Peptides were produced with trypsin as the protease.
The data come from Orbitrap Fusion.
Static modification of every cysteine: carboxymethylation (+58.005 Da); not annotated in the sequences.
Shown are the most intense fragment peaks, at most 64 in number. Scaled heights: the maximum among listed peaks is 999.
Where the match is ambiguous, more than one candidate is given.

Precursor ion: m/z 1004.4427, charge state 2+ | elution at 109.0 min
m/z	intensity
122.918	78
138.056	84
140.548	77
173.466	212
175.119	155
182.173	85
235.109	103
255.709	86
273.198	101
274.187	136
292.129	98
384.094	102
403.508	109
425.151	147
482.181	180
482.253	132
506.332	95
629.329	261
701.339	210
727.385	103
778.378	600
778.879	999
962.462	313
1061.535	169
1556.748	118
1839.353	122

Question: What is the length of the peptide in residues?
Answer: The peptide is 18 residues long.

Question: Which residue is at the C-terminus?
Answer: R, that is, arginine.

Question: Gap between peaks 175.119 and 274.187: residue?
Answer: Gap of 99.068 observed, consistent with residue mass 99.068 for valine (V).

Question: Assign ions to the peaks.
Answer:
- 175.12: y1
- 235.11: b2
- 274.19: y2
- 292.13: b3
- 629.33: y5
- 701.34: y12++
- 778.38: y14++
- 778.88: y14++ M+1
- 962.46: y8
- 1061.54: y9

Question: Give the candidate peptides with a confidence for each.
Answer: SFGCPGPQDVGEFPEEVR (very strong)

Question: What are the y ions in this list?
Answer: y1, y2, y5, y8, y9, y12 and y14.

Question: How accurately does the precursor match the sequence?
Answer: Taking 1004.4413 as the calculated m/z, the error equals +1.4 ppm.

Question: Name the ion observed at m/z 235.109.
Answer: m/z 235.109 is b2: the first 2 residues (SF), charge 1+.